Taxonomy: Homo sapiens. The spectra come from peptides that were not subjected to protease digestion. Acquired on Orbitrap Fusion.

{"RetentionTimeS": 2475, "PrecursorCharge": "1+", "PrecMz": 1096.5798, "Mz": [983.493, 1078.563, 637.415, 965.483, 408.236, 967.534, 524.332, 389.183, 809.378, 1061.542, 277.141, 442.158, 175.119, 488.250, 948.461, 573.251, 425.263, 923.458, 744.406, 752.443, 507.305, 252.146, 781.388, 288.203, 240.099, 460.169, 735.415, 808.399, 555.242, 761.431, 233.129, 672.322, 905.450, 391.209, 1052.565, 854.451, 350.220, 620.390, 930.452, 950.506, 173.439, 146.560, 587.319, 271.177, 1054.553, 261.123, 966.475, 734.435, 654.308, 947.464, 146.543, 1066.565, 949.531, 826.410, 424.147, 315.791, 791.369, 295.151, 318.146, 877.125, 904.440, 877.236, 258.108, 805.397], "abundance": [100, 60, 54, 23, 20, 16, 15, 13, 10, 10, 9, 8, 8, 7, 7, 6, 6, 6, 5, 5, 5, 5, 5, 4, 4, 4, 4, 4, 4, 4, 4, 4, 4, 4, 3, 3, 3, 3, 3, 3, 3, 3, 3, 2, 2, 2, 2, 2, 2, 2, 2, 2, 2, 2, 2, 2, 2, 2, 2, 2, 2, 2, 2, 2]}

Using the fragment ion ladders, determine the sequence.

Precursor neutral mass is 1095.573 Da (m/z 1096.5798, charge state 1+).

Reading the y ions from the C-terminus, with water plus a proton (19.018) as the start:
y2 288.203: +269.185 = a gap that may be L/I + R (this step gives no order)
y3 425.263: +137.060 = H
y4 524.332: +99.069 = V
y5 637.415: +113.083 = L/I
y6 752.443: +115.028 = D
y8 967.534: +215.091 = a gap that may be N + T, or Q + S (this step gives no order)
Step from the last y ion to MH+: 129.05 = E

b series (read from the N-terminus; start 1.007, a proton):
b2 258.108: +257.101 = a gap that may be A + W, or E + Q (this step gives no order)
b4 460.169: +202.061 = a gap that may be A + M, or C + V, or D + S (this step gives no order)
b5 573.251: +113.082 = L/I
b6 672.322: +99.071 = V
b7 809.378: +137.056 = H
b8 965.483: +156.105 = R
How far from the last b ion to MH+ minus water? 113.09 = L/I

b 258.108 plus y 967.534 differs from the neutral mass plus two protons by 128.05 = Q
b 258.108 plus y 752.443 differs from the neutral mass plus two protons by 87.04 = S

Match: EQSDLVHRI, calculated mass 1095.567 Da. The steps do not tell L from I, so the letters chosen there are not shown by the ladders.

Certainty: very strong, 99%
Annotated peaks:
mz,ion
288.203,y2
425.263,y3
524.332,y4
637.415,y5
752.443,y6
967.534,y8
258.108,b2
460.169,b4
573.251,b5
672.322,b6
809.378,b7
965.483,b8
507.305,y4-NH3
620.390,y5-NH3
734.435,y6-H2O
735.415,y6-NH3
949.531,y8-H2O
950.506,y8-NH3
442.158,b4-H2O
555.242,b5-H2O
654.308,b6-H2O
791.369,b7-H2O
947.464,b8-H2O
948.461,b8-NH3
781.388,a7
1078.563,p-H2O
350.220,internal LVH